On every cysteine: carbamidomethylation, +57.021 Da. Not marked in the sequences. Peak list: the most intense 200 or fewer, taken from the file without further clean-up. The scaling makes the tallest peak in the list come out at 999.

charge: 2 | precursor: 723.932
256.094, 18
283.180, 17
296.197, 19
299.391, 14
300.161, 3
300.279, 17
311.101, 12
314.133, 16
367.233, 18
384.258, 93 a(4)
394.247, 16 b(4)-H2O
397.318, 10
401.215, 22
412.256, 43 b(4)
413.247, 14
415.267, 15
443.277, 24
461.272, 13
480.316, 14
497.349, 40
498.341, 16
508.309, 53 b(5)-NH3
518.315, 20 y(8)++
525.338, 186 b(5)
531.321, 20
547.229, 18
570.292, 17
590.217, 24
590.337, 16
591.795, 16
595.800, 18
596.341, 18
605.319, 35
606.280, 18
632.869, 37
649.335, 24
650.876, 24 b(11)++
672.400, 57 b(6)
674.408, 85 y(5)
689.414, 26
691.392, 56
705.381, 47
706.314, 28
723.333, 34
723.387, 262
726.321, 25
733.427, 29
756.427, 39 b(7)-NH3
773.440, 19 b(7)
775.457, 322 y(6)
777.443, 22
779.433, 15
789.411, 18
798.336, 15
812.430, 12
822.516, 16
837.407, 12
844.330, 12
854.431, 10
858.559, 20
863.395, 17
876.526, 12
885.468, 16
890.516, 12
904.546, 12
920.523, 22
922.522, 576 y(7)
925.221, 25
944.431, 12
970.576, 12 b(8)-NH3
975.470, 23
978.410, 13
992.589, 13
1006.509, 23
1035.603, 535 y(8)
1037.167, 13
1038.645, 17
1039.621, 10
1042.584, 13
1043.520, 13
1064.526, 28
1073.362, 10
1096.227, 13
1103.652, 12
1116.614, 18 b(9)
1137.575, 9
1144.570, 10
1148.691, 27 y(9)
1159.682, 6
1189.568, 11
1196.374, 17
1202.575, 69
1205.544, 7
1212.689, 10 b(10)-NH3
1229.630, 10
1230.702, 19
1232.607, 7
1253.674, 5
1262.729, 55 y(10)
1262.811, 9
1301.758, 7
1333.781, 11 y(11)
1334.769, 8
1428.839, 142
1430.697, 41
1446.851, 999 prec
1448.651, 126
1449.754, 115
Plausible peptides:
#1 LANILFTK[+86.0368]ELAK [50%]
#2 LANILFTKELAK[+86.0368] [35%]
Neutral mass: 1445.849 Da

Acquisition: Sample: Mus musculus. The sample: material: kidney. Protein digestion was performed with trypsin. The peptides were measured on timsTOF Pro. Where isotope peaks gave a fragment's charge, it was converted to its singly charged m/z.